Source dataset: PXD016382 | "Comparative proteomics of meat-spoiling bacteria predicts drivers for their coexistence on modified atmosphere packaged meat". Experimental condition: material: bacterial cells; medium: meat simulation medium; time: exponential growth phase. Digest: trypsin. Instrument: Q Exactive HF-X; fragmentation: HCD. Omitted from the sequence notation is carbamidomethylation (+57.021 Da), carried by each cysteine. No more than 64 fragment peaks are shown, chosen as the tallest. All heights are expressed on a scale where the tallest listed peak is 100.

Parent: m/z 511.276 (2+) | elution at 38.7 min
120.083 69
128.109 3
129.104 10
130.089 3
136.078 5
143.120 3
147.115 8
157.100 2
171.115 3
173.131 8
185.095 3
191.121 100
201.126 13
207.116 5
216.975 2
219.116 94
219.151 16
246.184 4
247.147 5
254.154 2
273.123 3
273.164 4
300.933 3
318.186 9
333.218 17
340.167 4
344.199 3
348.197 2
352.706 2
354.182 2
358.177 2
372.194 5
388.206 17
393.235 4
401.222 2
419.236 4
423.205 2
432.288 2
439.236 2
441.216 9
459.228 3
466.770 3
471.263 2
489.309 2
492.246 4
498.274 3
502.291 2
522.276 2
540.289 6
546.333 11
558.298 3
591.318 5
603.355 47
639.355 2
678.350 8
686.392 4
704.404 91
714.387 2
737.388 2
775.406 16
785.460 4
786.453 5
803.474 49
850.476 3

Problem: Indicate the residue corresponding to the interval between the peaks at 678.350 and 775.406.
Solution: With a residue mass of 97.053, proline (P) matches the gap of 97.056.

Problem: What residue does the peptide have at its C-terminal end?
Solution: R (arginine).

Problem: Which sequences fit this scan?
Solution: VFPSVTSER [98%]

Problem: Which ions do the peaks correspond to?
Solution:
120.083 → immonium F
388.206 → y7++
775.406 → y7
219.151 → a2
678.350 → y6
247.147 → b2
591.318 → y5
492.246 → y4
344.199 → b3
Probable co-eluting peptide: AFVTGGGVSVK/2 at m/z 511.30, with y1 147.115, b2 219.116, y2 246.184, b3 318.186, y3 333.218, b4 419.236, y4 432.288, y5 489.309, y6 546.333, y7 603.355, y8 704.404, y9 803.474